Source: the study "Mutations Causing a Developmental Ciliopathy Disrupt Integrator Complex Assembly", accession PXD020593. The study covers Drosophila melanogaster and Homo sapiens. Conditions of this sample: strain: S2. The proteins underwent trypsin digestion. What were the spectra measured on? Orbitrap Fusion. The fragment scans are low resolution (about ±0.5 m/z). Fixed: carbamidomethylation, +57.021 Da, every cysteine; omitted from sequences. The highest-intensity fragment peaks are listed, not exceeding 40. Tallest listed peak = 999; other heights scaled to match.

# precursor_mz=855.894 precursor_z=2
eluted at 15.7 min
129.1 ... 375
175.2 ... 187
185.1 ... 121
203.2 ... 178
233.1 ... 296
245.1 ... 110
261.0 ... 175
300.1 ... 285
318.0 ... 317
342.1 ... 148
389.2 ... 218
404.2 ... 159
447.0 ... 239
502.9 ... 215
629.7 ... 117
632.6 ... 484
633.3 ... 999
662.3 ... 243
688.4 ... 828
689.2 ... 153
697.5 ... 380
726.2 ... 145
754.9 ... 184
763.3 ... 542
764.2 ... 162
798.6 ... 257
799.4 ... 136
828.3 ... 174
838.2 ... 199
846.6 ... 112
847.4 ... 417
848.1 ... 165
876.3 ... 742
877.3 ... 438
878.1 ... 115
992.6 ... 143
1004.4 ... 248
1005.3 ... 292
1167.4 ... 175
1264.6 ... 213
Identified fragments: 175.2 (y1); 185.1 (b2-H2O); 203.2 (b2); 300.1 (b3-H2O); 318.0 (b3); 404.2 (y3); 447.0 (b4); 502.9 (y8++); 633.3 (y10++); 662.3 (y5); 688.4 (y11-H2O++); 697.5 (y11++); 754.9 (y12++); 763.3 (y6); 764.2 (y6 isotope); 798.6 (y13++); 846.6 (precursor-H2O++); 876.3 (y7); 877.3 (y7 isotope); 1004.4 (y8); 1167.4 (y9); 1264.6 (y10)
Match: DSDEPYKLTEEQTR (99%)
Bond coverage: 11 of 13